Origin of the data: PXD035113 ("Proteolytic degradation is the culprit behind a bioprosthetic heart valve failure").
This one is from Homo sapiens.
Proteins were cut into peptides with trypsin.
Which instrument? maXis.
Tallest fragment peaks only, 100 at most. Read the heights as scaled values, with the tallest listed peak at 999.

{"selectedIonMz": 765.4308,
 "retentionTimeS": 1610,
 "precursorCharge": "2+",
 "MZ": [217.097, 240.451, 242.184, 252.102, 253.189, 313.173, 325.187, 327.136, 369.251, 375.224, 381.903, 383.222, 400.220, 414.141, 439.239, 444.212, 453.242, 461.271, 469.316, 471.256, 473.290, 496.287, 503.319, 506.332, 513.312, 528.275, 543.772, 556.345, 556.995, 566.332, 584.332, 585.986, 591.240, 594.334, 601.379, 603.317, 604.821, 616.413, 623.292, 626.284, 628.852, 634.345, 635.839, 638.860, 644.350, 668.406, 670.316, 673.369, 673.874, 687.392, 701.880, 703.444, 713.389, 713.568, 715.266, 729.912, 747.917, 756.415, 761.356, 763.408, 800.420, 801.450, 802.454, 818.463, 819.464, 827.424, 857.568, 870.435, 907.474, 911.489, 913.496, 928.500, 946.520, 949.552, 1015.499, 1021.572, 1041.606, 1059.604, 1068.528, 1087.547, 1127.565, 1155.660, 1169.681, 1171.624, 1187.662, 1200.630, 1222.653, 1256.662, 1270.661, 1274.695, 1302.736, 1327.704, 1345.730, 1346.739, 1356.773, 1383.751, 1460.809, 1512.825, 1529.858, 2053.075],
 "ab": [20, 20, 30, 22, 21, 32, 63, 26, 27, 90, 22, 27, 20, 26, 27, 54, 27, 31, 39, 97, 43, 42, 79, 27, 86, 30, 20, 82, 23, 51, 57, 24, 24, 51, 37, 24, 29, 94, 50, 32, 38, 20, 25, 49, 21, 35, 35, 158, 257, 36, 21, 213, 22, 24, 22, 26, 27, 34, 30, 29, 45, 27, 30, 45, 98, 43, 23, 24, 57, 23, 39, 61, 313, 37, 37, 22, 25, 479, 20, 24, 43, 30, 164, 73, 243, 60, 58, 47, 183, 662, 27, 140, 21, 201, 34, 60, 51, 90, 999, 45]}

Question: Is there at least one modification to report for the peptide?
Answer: None.

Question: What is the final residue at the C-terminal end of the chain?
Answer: Lysine, K.

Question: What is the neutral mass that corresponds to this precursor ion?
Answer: Applying (m/z − 1.00728) × 2 yields 1528.847 Da.

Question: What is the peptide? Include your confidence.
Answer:
- ALASQLQDSLKDLK	very strong

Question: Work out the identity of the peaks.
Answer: 242.18 -> y2-18, 325.19 -> b4-18, 375.22 -> y3, 400.22 -> int LASQ, 444.21 -> int LQDS, 453.24 -> b5-18, 471.26 -> b5, 503.32 -> y4, 566.33 -> b6-18, 594.33 -> y10(2+), 628.85 -> y11-18(2+), 635.84 -> b12(2+), 673.37 -> y12(2+), 673.87 -> y12(2+) 13C, 729.91 -> y13(2+), 818.46 -> y7, 827.42 -> b8, 946.52 -> y8, 1059.60 -> y9, 1187.66 -> y10, 1270.66 -> b12, 1274.70 -> y11, 1345.73 -> y12, 1383.75 -> b13, 1529.86 -> precursor